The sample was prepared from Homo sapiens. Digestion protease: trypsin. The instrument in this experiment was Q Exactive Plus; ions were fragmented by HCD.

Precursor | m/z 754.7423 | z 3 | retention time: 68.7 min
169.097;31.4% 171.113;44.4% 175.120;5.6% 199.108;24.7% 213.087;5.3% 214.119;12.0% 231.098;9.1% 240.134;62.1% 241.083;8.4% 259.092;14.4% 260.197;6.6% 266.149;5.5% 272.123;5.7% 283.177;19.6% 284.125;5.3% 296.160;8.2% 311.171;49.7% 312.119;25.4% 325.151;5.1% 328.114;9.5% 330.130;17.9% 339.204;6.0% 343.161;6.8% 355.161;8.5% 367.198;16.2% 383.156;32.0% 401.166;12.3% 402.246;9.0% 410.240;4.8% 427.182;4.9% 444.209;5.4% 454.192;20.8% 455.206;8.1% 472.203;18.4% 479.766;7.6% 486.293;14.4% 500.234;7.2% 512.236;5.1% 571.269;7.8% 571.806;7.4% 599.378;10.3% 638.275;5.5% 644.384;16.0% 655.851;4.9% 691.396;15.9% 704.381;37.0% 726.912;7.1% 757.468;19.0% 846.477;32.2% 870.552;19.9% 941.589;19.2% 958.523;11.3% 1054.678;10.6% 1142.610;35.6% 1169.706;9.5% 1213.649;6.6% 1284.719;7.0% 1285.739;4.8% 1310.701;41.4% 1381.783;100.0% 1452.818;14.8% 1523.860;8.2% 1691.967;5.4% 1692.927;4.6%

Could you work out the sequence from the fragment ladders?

With m/z 754.7423 and charge 3+, the precursor has a neutral mass of 2261.205 Da.

In the y series, reading runs from the C-terminus and begins at water plus a proton (19.018):
y1 175.120: +156.102 = R
y3 402.246: +227.126 = a gap, perhaps A + R, or L/I + N, or Q + V
y 644.384: +242.138 = a gap, perhaps E + L/I, or K + N
y 757.468: +113.084 = L/I
y 870.552: +113.084 = L/I
y 941.589: +71.037 = A
y 1054.678: +113.089 = L/I
y 1169.706: +115.028 = D
y 1284.719: +115.013 = D
y 1381.783: +97.064 = P
y 1452.818: +71.035 = A
y 1523.860: +71.042 = A
Final y -> MH+: 738.35 = an unread stretch

b ions, from the N-terminus, starting at a proton (1.007):
b2 259.092: +258.085 = a gap consistent with E + E
b3 330.130: +71.038 = A
b4 401.166: +71.036 = A
b5 472.203: +71.037 = A
b6 571.269: +99.066 = V

Across the two ladders, b 571.269 to the complement of y 1523.860: 168.09 = a gap, perhaps A + P

What the steps support is <gap 258.085>AAAV<gap 168.09>AAPDDLALL<gap 242.138><gap 227.126>R; they leave the rest open. Leu and Ile weigh the same, so both are written L.

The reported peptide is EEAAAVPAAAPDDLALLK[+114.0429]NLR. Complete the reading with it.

EE accounts for the 258.085 gap (calc. 258.085).
PA accounts for the 168.09 gap (calc. 168.090).
K[+114.0429] accounts for the 242.138 gap (calc. 242.138).
NL accounts for the 227.126 gap (calc. 227.127).
The whole peptide comes to 2261.202 Da, against 2261.205 measured.

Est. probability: 99%
Peak labels:
ion	m/z
y1	175.12
y3	402.25
y4	644.38
y5	757.47
y6	870.55
y7	941.59
y8	1054.68
y9	1169.71
y10	1284.72
y11	1381.78
y11++	691.40
y12	1452.82
y12++	726.91
y13	1523.86
y15++	846.48
b2	259.09
b3	330.13
b4	401.17
b5	472.20
b6	571.27
b2-H2O	241.08
b3-H2O	312.12
b4-H2O	383.16
b5-H2O	454.19
a2	231.10
a5	444.21
internal PA	169.10
internal AV	171.11
internal PD	213.09
internal AAA	214.12
internal PAA	240.13
internal EAA	272.12
internal APD	284.13
internal PAAA	311.17
internal PDD	328.11
internal AAVP	339.20
internal EAAA	343.16
internal AAPD	355.16
internal PDDLA	512.24
Further peaks fit a co-eluting peptide: TPPAPSPFDLPELK/2 at m/z 754.91, with b2 199.11, y2 260.20, b3 296.16, b4 367.20, y4 486.29, y5 599.38, y8 958.52, y10 1142.61, y11 1213.65, y12 1310.70